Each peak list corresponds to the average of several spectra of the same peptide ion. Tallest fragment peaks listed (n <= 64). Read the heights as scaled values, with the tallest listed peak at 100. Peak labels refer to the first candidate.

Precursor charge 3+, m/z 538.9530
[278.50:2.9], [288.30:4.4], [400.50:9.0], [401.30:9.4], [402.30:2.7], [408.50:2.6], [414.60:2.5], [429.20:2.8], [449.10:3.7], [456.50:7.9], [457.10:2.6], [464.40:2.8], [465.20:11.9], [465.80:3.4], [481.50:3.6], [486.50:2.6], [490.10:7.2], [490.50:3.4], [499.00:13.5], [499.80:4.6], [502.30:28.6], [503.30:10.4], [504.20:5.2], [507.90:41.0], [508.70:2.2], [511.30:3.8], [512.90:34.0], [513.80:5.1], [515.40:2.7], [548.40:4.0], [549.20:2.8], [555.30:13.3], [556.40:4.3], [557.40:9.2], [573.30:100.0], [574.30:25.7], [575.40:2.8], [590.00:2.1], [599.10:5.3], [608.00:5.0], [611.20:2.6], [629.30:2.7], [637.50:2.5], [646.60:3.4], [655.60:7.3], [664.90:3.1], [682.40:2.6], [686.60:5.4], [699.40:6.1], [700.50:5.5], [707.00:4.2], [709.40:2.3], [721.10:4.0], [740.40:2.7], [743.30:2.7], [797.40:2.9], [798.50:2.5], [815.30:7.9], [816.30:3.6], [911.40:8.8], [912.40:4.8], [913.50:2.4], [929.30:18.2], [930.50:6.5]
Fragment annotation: y2 288.30, y7²⁺ 400.50, y3 or b3 401.30, b8²⁺ 465.20, y4 502.30, y4+i 503.30, b9-H2O²⁺ 512.90, y5-H2O 555.30, b10²⁺ 557.40, y5 573.30, y5+i 574.30, b5 629.30, b7 815.30, b7+i 816.30, b8-H2O 911.40, b8-H2O+i 912.40, b8 929.30
Match: EDRDIADNIATILR
Estimated confidence: 99%
Elemental formula: C67H115N21O25; Theoretical neutral mass: 1613.8373 Da; Matched intensity: 57%; Protein: Probable pyridine nucleotide-disulfide oxidoreductase RclA (rclA, P77212); Taxon: Escherichia coli

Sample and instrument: The biological material was derived from Escherichia coli. Ion dissociation was performed by CID. Fragment tolerance: 0.5 m/z.